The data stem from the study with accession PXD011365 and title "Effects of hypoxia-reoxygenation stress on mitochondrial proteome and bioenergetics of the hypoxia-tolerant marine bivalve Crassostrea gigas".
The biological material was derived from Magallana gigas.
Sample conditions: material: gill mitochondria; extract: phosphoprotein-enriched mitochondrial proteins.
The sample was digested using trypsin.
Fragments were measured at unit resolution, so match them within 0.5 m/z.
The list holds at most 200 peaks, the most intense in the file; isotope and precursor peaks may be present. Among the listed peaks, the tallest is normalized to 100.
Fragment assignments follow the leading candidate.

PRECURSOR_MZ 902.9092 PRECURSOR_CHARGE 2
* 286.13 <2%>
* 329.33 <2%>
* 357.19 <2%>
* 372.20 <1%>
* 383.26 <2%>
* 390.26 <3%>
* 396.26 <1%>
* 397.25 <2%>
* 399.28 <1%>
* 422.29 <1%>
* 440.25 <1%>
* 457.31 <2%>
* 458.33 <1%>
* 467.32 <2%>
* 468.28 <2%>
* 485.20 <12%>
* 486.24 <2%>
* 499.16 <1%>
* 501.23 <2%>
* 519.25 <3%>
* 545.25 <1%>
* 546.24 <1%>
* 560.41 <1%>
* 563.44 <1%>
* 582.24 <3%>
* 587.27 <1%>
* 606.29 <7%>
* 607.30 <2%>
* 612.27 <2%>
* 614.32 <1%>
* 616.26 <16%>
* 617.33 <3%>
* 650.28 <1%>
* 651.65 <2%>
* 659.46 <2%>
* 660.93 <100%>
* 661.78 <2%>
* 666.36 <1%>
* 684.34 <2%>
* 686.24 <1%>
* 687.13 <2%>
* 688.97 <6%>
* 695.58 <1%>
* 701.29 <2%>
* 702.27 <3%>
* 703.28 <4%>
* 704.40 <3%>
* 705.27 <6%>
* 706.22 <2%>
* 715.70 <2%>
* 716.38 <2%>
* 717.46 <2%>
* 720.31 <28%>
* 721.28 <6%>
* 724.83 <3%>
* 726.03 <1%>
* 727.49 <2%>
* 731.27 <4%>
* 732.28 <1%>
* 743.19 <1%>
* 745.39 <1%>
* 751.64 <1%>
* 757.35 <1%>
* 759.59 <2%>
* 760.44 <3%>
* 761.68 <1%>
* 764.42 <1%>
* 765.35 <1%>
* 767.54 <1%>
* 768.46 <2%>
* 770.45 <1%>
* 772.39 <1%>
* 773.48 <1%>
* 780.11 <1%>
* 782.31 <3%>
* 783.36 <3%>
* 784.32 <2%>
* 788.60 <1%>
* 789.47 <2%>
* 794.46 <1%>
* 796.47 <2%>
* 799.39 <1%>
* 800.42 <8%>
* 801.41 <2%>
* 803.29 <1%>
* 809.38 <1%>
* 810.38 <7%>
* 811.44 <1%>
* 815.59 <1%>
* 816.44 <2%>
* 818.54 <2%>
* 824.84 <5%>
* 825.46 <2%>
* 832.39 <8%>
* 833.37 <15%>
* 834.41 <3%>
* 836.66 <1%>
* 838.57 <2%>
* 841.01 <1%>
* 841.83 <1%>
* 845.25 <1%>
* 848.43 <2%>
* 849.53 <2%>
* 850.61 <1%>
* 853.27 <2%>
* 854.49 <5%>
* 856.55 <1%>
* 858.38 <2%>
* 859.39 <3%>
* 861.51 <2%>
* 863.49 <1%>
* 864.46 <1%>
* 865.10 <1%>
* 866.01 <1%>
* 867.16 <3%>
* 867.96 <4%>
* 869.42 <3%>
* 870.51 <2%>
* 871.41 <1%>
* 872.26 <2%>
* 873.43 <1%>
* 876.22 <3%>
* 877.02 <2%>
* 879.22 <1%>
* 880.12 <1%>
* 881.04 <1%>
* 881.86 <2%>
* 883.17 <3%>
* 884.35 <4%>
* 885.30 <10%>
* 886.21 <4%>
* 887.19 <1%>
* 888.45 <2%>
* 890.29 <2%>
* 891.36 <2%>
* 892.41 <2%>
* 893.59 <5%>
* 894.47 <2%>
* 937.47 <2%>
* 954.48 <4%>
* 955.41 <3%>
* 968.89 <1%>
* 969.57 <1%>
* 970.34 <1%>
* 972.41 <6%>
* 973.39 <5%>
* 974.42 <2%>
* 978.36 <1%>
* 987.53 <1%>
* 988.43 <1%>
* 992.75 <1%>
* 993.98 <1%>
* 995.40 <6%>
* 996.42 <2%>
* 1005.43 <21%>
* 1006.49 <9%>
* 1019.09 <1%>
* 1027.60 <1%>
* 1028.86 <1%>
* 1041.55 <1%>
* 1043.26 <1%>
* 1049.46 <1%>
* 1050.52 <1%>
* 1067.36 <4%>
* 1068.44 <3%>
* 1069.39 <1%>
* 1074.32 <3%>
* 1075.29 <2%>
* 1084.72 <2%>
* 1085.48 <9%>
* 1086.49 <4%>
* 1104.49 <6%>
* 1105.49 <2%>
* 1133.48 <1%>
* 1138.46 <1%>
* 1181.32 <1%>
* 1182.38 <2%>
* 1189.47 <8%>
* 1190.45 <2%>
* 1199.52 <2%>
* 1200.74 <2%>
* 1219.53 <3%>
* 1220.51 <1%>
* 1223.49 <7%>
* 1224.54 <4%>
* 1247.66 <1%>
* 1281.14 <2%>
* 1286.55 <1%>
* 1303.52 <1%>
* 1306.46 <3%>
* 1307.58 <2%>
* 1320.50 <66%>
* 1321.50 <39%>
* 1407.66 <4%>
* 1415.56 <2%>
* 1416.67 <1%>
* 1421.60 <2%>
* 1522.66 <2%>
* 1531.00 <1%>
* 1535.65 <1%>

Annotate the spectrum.
660.93 y(11) 2+, 1320.50 y(11), 1321.50 y(11) 13C, 616.26 y(5), 485.20 b(5), 1189.47 b(11), 832.39 y(7), 1223.49 y(10), 810.38 b(8), 995.40 y(8), 1224.54 y(10) 13C, 731.27 y(6), 724.83 y(12) 2+, 519.25 y(4), 390.26 y(3), 617.33 y(5) 13C, 782.31 a(8), 582.24 b(6), 486.24 b(5) 13C, 996.42 y(8) 13C, 357.19 b(4), 468.28 b(5)-NH3, 1415.56 b(13), 1190.45 b(11) 13C, 811.44 b(8) 13C, 732.28 y(6) 13C, 1416.67 b(13) 13C

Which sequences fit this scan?
GLDAQPPMYTDPESQR [almost certain]

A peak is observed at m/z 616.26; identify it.
mz=616.26; ion=y(5); description=the last 5 residues (PESQR), charge 1+

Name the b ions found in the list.
b4, b5, b6, b8, b11 and b13.